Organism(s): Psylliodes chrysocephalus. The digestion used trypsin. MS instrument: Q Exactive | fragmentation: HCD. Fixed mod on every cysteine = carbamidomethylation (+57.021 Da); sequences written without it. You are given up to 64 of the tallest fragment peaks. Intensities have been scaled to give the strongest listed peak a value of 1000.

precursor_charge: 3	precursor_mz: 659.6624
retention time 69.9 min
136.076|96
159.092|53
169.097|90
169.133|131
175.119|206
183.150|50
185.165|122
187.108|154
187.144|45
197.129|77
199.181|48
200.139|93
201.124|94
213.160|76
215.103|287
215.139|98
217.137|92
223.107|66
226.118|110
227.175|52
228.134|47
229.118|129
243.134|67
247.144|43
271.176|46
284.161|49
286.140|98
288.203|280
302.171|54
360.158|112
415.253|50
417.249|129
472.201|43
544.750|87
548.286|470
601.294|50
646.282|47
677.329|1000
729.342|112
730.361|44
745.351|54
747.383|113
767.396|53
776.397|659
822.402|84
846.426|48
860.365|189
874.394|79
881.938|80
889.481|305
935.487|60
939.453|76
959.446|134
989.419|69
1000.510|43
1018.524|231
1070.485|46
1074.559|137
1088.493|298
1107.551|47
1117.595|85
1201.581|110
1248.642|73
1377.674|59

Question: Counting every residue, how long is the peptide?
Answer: The peptide is 17 residues long.

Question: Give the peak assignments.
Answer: y1 +R (175.119) | y2 +I (288.203) | y3 +E (417.249) | y4 +M (548.286) | y5 +E (677.329) | y6 +V (776.397) | y7 +L (889.481) | y8 +E (1018.524) | y9 +V (1117.595) | y10 +M (1248.642) | y11 +E (1377.674) | y14(2+) +ADK (846.426) | y15(2+) +A (881.938) | y16(2+) +D (939.453) | b2 +VD (215.103) | b3 +A (286.140) | b5 +AD (472.201) | b7 +KE (729.342) | b9 +MV (959.446) | b10 +E (1088.493) | b10(2+) (544.750) | b11 +L (1201.581) | b11(2+) (601.294) | y2-NH3 (271.176) | y8-H2O (1000.510) | b10-H2O (1070.485) | a2 (187.108) | internal LV-CO (185.165) | internal VE-CO (201.124) | internal LV (213.160) | internal EL-CO (215.139) | internal VE (229.118) | internal EL (243.134) | internal EMV (360.158)

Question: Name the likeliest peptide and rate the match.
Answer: VDAADKEMVELVEMEIR, 0.99

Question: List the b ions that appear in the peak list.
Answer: b2, b3, b5, b7, b9, b10 and b11.

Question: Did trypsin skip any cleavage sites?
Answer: n = 1; after K6.